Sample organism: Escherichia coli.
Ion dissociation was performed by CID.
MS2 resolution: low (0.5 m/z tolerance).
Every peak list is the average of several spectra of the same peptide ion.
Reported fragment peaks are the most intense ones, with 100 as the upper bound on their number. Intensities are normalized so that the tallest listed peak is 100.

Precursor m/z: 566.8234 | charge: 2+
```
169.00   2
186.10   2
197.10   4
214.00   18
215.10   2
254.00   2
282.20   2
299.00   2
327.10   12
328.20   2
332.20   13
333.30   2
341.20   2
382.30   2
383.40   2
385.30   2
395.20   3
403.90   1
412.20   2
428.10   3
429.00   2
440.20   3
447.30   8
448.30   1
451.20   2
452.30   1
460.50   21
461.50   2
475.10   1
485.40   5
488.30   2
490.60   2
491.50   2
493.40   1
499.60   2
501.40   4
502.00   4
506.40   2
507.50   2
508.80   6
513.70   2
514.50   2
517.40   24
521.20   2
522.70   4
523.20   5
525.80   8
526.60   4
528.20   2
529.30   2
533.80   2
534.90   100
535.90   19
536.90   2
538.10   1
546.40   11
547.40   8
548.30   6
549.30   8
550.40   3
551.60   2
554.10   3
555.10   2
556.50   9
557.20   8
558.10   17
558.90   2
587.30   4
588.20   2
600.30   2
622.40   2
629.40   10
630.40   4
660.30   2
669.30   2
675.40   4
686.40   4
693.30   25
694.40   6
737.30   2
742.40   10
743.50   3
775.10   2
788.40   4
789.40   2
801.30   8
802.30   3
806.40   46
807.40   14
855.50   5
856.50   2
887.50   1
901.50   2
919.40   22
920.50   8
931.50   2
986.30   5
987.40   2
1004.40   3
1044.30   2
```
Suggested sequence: VNILM(ox)VDGKK
Certainty: 99%
Theoretical neutral mass: 1131.6322 Da
Share of listed intensity explained: 46%
Cleavages seen: 7 of 9
From protein: Small ribosomal subunit protein uS7 (rpsG, P02359)
Fragment matches:
- 197.10: b2-NH3
- 214.00: b2
- 327.10: b3
- 332.20: y3
- 440.20: b4
- 447.30: y4
- 448.30: y4 iso1
- 460.50: y8++
- 517.40: y9++
- 528.20: y5-H2O
- 546.40: y5
- 558.10: precursor-H2O++
- 587.30: b5
- 588.20: b5 iso1
- 669.30: b6-NH3
- 675.40: y6-H2O
- 686.40: b6
- 693.30: y6
- 694.40: y6 iso1
- 788.40: y7-H2O
- 801.30: b7
- 802.30: b7 iso1
- 806.40: y7
- 807.40: y7 iso1
- 919.40: y8
- 920.50: y8 iso1